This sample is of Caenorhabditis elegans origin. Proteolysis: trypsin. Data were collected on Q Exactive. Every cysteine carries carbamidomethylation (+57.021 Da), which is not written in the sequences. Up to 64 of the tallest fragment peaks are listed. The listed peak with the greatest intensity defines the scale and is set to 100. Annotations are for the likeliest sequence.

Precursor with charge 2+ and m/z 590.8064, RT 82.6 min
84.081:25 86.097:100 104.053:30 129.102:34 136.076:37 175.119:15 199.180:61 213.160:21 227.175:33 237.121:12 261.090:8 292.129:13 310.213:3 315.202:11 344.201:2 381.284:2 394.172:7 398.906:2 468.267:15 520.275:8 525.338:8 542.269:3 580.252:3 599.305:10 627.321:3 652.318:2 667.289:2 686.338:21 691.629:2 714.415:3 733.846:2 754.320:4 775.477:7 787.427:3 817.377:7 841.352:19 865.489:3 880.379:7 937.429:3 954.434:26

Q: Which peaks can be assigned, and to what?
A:
* 84.081 = imm(K-NH3)
* 86.097 = imm(L/I)
* 129.102 = y1-H2O
* 199.180 = a2
* 227.175 = b2
* 394.172 = y3
* 580.252 = y4
* 667.289 = y5
* 754.320 = y6
* 787.427 = b7
* 841.352 = y7
* 954.434 = y8

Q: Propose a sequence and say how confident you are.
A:
1. LILSSSWCSK (0.99)
Looks chimeric with: KYDLMNDAMSMGVHR, charge 3, m/z 589.94; its peaks: y1 175.119, y4 468.267, b4 520.275, y5 599.305, y6 686.338, y7 817.377